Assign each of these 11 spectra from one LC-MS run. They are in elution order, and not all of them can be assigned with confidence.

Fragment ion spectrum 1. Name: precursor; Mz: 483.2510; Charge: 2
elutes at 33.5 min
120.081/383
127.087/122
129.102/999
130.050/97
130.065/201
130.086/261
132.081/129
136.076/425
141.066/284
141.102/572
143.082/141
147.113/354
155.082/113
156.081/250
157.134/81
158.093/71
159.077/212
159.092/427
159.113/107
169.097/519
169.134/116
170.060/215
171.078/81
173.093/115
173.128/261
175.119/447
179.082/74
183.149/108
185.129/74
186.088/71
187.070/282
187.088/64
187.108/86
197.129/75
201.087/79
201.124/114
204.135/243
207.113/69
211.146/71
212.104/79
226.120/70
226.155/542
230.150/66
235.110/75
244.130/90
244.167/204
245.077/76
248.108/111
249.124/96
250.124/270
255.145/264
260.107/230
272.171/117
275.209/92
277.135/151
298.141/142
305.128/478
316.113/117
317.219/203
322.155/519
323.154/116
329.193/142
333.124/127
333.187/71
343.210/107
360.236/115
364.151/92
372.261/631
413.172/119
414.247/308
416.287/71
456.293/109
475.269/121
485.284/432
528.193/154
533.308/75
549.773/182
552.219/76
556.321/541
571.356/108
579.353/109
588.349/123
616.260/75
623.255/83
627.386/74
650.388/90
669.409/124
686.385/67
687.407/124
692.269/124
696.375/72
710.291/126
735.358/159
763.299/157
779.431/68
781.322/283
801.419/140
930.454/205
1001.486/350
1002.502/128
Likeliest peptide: ADEAYVIGK - very likely, 90%
Interpreted peaks: y1-H2O = 129.102, imm Y = 136.076, y1 = 147.113, b2 = 187.070, y1-NH3 = 130.086, y2 = 204.135, a2 = 159.077, y3 = 317.219, b3 = 316.113, y5 = 579.353, y6 = 650.388, y2-NH3 = 187.108, y4 = 416.287, y7 = 779.431
Further peaks fit a co-eluting peptide: GHQNDASAIAAAAPR (3+), giving y1 = 175.119, y2 = 272.171, y3 = 343.210, y4 = 414.247, y5 = 485.284, b5 = 552.219, y6 = 556.321, b6 = 623.255, y7 = 669.409, b7 = 710.291, b8 = 781.322

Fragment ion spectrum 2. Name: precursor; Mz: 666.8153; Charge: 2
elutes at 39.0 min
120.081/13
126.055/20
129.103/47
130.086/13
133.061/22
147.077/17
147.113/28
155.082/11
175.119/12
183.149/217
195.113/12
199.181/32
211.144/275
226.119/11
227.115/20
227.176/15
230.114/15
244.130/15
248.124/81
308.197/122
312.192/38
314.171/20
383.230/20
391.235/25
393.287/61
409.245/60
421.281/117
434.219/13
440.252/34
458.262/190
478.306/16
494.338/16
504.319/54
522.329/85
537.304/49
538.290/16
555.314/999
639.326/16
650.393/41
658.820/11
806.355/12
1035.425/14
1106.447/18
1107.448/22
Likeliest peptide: LLAGGDADADGMAR - very likely, 90%
Interpreted peaks: a2 = 199.181, y12 isotope = 1107.448, y12 = 1106.447, b2 = 227.176, y11 = 1035.425, y4 = 434.219, y1 = 175.119, y8 = 806.355

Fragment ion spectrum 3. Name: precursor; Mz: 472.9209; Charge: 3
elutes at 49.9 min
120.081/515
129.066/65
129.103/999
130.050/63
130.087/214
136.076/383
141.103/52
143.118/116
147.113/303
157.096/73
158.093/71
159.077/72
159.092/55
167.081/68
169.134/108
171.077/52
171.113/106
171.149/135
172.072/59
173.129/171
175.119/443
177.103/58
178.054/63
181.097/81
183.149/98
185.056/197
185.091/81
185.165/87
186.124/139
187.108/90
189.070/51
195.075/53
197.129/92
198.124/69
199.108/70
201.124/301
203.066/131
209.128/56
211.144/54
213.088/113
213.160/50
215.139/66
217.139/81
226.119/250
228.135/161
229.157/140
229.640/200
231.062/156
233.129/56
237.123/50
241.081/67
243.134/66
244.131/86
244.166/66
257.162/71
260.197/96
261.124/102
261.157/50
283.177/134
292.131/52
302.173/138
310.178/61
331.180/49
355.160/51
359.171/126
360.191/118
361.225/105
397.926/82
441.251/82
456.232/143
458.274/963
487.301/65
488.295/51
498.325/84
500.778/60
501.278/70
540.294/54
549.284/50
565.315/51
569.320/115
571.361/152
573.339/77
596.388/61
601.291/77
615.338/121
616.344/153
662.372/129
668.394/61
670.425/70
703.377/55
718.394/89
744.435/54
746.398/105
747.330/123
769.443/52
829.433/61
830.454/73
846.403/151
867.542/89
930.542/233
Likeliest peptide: DDAGKPYVLPSVR - near certain, 99%
Interpreted peaks: y4 = 458.274, y1 = 175.119, imm Y = 136.076, y8 = 930.542, y4^2+ = 229.640, b2 = 231.062, y5 = 571.361, b8 = 846.403, internal-GKP = 283.177, a2 = 203.066, b7 = 747.330, internal-PYV = 360.191, y4-NH3 = 441.251, y2-NH3 = 257.162, y1-NH3 = 158.093, y6 = 670.425

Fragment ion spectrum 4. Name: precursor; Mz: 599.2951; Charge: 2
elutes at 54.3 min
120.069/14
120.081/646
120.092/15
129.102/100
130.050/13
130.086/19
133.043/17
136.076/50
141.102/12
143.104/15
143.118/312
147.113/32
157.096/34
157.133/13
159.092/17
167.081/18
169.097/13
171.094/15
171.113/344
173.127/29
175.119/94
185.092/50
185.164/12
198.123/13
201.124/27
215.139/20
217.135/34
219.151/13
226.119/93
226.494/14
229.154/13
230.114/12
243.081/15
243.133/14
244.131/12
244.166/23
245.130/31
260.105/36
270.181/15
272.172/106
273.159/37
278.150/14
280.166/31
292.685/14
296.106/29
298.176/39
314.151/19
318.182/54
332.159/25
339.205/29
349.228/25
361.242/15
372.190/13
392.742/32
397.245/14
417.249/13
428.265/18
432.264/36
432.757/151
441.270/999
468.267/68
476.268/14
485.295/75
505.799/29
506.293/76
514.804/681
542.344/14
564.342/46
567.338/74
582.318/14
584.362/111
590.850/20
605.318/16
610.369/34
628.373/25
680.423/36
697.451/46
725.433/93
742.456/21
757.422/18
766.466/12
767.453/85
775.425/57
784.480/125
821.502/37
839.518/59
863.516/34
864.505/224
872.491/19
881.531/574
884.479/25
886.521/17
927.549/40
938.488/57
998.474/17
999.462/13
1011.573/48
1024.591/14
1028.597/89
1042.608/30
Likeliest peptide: VC(cam)YGIEDTLK - very likely, 90%
Interpreted peaks: y1-H2O = 129.102, y8 = 938.488, y7 = 775.425, imm Y = 136.076, b2 = 260.105, y1 = 147.113, y1-NH3 = 130.086, y7-H2O = 757.422, imm C(cam) = 133.043, y5 = 605.318, y3 = 361.242, y4 = 476.268

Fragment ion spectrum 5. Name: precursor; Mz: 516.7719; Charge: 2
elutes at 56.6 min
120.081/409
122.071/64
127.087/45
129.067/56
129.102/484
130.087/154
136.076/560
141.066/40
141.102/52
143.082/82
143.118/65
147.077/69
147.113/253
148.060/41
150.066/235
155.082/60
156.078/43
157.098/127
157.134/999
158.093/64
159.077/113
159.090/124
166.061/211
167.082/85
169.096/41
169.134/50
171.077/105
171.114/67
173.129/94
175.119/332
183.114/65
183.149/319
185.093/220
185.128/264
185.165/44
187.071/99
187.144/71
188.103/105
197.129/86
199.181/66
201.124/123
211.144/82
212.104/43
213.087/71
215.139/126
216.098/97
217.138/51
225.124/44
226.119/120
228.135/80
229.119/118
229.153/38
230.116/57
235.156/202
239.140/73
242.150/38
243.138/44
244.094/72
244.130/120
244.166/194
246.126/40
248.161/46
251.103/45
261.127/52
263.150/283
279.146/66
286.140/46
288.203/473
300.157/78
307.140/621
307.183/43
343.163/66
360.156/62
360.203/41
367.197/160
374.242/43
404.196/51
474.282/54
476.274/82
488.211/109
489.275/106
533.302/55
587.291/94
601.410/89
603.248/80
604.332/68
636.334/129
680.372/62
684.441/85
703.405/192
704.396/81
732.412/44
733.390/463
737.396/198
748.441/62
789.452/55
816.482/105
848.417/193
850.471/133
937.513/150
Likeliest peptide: AIDPFDQVK - near certain, 99%
Interpreted peaks: a2 = 157.134, y1-H2O = 129.102, y6 = 733.390, imm F = 120.081, b2 = 185.128, y1 = 147.113, y7 = 848.417, y6^2+ = 367.197, y1-NH3 = 130.087, y5 = 636.334, y4 = 489.275, b3 = 300.157, internal-DQV = 343.163, internal-DPF = 360.156, y3 = 374.242, y2-NH3 = 229.153

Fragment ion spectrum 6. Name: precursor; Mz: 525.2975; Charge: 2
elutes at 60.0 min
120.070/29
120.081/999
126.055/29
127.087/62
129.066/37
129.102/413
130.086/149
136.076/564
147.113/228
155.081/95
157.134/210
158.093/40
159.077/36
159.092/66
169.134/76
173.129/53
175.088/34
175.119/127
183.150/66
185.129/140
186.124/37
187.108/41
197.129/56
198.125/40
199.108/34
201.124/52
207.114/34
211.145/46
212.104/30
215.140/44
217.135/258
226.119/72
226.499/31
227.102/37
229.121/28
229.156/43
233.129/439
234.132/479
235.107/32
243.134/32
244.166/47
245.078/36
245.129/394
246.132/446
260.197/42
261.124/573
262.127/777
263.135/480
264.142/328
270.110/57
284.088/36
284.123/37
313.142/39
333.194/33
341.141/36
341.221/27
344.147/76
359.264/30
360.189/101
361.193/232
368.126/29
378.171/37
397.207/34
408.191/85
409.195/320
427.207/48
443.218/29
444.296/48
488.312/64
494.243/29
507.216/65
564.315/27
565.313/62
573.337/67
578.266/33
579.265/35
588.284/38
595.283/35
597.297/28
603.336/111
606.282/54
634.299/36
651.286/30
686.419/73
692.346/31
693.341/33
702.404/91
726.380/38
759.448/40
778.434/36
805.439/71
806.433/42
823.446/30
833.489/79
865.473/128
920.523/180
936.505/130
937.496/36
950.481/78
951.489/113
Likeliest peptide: LAYVDEVIK - toss-up, 50% or IAYVDEVIK - toss-up, 50%
The I/L forms fit the peaks equally well.
Interpreted peaks for the leading candidate: imm Y = 136.076, y1-H2O = 129.102, y1 = 147.113, a2 = 157.134, y1-NH3 = 130.086, b2 = 185.129, y8 = 936.505, y7 = 865.473, y5 = 603.336, y6 = 702.404, y4 = 488.312, y2 = 260.197, y3 = 359.264

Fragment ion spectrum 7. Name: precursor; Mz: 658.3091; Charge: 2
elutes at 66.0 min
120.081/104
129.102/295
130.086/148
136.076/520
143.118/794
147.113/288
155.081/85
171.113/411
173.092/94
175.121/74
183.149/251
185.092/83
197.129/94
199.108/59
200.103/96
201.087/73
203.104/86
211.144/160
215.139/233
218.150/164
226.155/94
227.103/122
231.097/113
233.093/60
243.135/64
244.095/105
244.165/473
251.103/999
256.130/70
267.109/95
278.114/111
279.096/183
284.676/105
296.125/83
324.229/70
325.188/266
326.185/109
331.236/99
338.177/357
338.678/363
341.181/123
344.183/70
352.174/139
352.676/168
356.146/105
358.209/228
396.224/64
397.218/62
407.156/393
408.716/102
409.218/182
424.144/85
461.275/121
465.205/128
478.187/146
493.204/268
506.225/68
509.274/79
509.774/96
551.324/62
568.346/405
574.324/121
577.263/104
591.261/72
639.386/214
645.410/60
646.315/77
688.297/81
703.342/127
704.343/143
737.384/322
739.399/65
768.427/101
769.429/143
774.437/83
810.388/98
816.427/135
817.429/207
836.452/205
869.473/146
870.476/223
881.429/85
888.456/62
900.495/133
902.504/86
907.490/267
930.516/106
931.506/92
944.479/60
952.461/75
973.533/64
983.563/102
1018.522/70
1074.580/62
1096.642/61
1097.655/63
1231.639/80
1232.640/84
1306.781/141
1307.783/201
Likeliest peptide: EAYAASSWAFGR - very likely, 90%
Interpreted peaks: imm Y = 136.076, imm F = 120.081, y7 = 810.388, a2 = 173.092, y8 = 881.429, y9 = 952.461, y1 = 175.121, b2 = 201.087, b5 = 506.225
Further peaks fit a co-eluting peptide: DYQAVYNEIAK (2+), giving y1 = 147.113, y2 = 218.150, b2 = 279.096, y3 = 331.236, b3 = 407.156, y5 = 574.324, b5 = 577.263, y6 = 737.384, y7 = 836.452, y8 = 907.490

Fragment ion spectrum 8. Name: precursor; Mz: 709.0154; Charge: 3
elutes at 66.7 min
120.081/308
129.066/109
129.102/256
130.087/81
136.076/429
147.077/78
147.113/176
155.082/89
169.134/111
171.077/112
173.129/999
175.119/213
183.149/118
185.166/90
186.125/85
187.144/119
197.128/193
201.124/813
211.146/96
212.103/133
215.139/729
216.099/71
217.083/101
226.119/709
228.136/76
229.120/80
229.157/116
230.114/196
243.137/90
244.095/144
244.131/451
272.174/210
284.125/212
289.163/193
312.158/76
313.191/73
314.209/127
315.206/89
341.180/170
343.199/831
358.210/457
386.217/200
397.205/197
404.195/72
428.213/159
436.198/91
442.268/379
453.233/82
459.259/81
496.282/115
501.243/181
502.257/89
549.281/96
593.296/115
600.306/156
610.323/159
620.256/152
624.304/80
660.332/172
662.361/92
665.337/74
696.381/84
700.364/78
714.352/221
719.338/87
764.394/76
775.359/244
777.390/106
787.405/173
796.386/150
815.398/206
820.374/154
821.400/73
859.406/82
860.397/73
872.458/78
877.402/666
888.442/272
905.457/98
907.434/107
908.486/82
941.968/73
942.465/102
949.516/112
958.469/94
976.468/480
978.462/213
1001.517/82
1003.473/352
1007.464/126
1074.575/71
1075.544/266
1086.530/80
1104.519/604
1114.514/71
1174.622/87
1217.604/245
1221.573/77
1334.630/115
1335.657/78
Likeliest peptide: EIPNSHILDQYTNVDNPR - near certain, 99%
Interpreted peaks: a2 = 215.139, imm Y = 136.076, y6 = 714.352, y1 = 175.119, y8 = 978.462, y2 = 272.174, y7 = 815.398, y3 = 386.217, y4 = 501.243, y5 = 600.306, y11 = 1334.630, y16^2+ isotope = 942.465, b2 = 243.137, b9-H2O = 1001.517, y10 = 1221.573, y16^2+ = 941.968

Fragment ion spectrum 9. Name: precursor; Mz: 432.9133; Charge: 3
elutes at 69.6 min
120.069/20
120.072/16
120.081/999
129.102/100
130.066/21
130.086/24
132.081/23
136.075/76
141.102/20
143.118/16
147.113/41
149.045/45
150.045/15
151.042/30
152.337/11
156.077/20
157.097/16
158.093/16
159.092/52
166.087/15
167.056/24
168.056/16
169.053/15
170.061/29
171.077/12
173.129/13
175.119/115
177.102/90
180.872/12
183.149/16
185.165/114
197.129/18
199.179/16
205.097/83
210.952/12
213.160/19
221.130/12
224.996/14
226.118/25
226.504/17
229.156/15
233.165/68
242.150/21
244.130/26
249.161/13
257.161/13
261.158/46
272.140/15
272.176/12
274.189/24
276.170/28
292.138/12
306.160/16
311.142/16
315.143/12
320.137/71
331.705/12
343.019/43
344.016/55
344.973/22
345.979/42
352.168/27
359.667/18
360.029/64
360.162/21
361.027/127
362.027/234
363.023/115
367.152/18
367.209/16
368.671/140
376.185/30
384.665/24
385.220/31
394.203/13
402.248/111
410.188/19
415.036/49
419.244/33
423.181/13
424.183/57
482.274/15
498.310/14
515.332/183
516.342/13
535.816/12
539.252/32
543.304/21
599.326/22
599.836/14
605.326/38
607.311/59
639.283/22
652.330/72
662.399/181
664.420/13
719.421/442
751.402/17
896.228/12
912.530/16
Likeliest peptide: VERPPIWIMR - very likely, 90%
Interpreted peaks: y1 = 175.119, imm W = 159.092, y4 = 605.326, y3 = 419.244, b3 = 385.220, y1-NH3 = 158.093, b3-H2O = 367.209, y2 = 306.160, b4 = 482.274
Further peaks fit a co-eluting peptide: FGFLQVR (2+), giving b2 = 205.097, y2 = 274.189, b3 = 352.168, y3 = 402.248, y4 = 515.332, y5 = 662.399, y6 = 719.421

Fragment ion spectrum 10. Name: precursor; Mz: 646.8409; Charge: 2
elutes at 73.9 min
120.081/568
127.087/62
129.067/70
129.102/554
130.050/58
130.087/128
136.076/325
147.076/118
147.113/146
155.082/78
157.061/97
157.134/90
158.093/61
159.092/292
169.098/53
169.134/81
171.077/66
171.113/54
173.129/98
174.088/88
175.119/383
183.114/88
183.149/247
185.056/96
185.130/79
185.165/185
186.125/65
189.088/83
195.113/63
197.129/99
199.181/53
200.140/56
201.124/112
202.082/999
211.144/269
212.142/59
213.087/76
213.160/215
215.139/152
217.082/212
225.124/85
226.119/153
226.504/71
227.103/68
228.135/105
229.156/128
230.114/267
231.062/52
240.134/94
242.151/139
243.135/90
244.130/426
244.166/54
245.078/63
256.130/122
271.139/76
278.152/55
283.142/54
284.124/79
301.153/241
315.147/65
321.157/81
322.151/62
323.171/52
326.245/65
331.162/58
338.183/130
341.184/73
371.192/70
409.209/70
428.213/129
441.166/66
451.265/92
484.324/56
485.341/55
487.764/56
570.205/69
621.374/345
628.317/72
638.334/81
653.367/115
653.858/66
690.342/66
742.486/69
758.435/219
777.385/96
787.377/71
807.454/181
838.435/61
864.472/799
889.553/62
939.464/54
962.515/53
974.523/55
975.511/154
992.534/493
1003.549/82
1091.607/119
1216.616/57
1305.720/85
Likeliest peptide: SNVQGWGLIYR - near certain, 99%
Interpreted peaks: b2 = 202.082, y7 = 864.472, y8 = 992.534, y1 = 175.119, y5 = 621.374, imm Y = 136.076, imm W = 159.092, b3 = 301.153, y6 = 807.454, y8-NH3 = 975.511, y2 = 338.183, y9 = 1091.607, b2-NH3 = 185.056, y3 = 451.265, a2 = 174.088, precursor-NH3^2+ = 638.334, y2-NH3 = 321.157, b3-NH3 = 284.124, y1-NH3 = 158.093, b3-H2O = 283.142

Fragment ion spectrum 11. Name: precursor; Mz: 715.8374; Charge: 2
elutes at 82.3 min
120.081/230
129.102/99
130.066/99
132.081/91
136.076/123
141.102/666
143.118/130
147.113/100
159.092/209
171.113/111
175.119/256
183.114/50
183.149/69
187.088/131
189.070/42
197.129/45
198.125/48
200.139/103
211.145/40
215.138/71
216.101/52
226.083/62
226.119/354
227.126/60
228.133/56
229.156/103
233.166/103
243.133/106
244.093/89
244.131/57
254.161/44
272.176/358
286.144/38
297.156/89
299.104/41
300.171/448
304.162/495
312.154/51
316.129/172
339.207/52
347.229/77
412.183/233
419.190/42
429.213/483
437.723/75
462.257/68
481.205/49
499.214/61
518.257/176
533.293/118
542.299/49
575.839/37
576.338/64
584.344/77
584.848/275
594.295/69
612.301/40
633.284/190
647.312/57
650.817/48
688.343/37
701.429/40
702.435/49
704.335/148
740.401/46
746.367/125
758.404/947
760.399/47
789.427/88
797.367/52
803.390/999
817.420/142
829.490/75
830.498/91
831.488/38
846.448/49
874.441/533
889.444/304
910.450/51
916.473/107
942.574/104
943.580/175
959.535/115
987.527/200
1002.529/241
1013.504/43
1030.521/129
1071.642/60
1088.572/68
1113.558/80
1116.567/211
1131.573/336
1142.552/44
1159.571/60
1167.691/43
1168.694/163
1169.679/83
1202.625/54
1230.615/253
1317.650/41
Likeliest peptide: GMANFLDYGSIDK - very likely, 90%
Interpreted peaks: imm F = 120.081, imm Y = 136.076, y1 = 147.113, y1-H2O = 129.102, y4 = 462.257, y2-H2O = 244.131, y7 = 797.367, y8 = 910.450, b2 = 189.070
Further peaks fit a co-eluting peptide: RPYTEGLGLENIGLDVDER (3+), giving y1 = 175.119, b2 = 254.161, y2 = 304.162, y3 = 419.190, y4 = 518.257, y5 = 633.284, b5 = 647.312, b6 = 704.335, y6 = 746.367, y7 = 803.390, b7 = 817.420, b8 = 874.441, y8 = 916.473, b9 = 987.527, y9 = 1030.521, b10 = 1116.567, b11 = 1230.615

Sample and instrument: This sample is of Sporothrix sp. origin. EVs lyophilized, bead-lysed in 8 M urea, reduced (DTT), alkylated (iodoacetamide), trypsin-digested, stage-tip desalted; nanoLC C18 90-min gradient on Orbitrap Exploris 480, DDA with HCD. Digest: trypsin. Measured on Orbitrap Exploris 480 (HCD).